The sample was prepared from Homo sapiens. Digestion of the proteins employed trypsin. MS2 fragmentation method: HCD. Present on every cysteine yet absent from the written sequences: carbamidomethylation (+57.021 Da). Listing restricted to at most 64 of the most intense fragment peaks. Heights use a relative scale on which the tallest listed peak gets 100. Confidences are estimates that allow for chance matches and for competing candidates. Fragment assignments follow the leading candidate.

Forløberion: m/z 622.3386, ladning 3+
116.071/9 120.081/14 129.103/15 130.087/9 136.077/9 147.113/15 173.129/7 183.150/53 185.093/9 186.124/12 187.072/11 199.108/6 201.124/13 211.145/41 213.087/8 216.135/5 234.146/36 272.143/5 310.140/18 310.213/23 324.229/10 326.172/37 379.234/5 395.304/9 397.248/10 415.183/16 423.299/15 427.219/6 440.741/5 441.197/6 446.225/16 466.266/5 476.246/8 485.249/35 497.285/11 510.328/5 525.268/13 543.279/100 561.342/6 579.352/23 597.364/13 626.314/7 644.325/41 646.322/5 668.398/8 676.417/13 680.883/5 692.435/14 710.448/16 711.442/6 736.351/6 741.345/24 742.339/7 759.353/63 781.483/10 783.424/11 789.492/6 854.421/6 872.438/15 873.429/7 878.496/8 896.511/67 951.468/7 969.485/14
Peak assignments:
* 129.103 = y(1)-H2O
* 130.087 = y(1)-NH3
* 147.113 = y(1)
* 173.129 = internal-SL-CO
* 183.150 = a(2)
* 185.093 = internal-DP-CO
* 187.072 = internal-AD
* 199.108 = internal-TP
* 201.124 = internal-SL
* 211.145 = b(2)
* 213.087 = internal-DP
* 216.135 = y(2)-H2O
* 234.146 = y(2)
* 272.143 = y(5)(2+)
* 310.140 = internal-PPD
* 310.213 = internal-PIV
* 324.229 = b(3)
* 326.172 = internal-DPL
* 395.304 = a(4)
* 397.248 = internal-PIVS
* 423.299 = b(4)
* 427.219 = internal-PLDT
* 441.197 = internal-DPLD
* 446.225 = y(4)
* 476.246 = y(9)-H2O(2+)
* 485.249 = y(9)(2+)
* 510.328 = b(5)
* 525.268 = y(5)-H2O
* 543.279 = y(5)
* 579.352 = b(6)-H2O
* 597.364 = b(6)
* 626.314 = y(6)-H2O
* 644.325 = y(6)
* 692.435 = b(7)-H2O
* 710.448 = b(7)
* 741.345 = y(7)-H2O
* 759.353 = y(7)
* 781.483 = b(8)
* 854.421 = y(8)-H2O
* 872.438 = y(8)
* 878.496 = b(9)-H2O
* 896.511 = b(9)
* 969.485 = y(9)
Candidate sequences:
#1 IPIVSSLADPLDTPPDSK [98%]
Formula: C83H137N19O29
Precursor mass error: +5.9 ppm
Share of listed intensity explained: 83%
Bond coverage: 15 of 17
Residues whose order the peaks leave open: I1-P2, P15-D16